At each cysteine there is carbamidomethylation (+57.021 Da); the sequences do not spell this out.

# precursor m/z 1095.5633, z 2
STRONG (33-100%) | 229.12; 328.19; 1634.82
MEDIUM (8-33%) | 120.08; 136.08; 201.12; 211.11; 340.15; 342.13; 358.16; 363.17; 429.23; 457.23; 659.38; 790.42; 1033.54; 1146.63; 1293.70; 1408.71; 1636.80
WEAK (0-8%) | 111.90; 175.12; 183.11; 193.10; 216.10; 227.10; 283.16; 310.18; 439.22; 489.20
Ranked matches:
1. VEVEVPEDFLGSVMGNLISR [high]
Molecular formula: C96H156N24O32S
Mass error: +3.8 ppm
Intensity explained: 89%
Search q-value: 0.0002
Peaks accounted for:
immonium F 120.08
y1 175.12
a2 201.12
b2-H2O 211.11
internal PE 227.10
b2 229.12
b3-H2O 310.18
b3 328.19
internal EVE-H2O 340.15
internal PED 342.13
internal EVE 358.16
a4 429.23
b4-H2O 439.22
b4 457.23
internal PEDF 489.20
y6 659.38
y7 790.42
y10 1033.54
y11 1146.63
y12 1293.70
y13 1408.71
y15 1634.82

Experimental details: Sample from Synechococcus elongatus PCC 7942 = FACHB-805. Sample details: strain: PCC 7942; material: isolated thylakoid membranes; genotype: wild type; medium: BG11; treatment: growth light (40 µmol photons m-2 s-1); time: 14 days. Protein cleavage by trypsin. Mass spectrometer used: Q Exactive.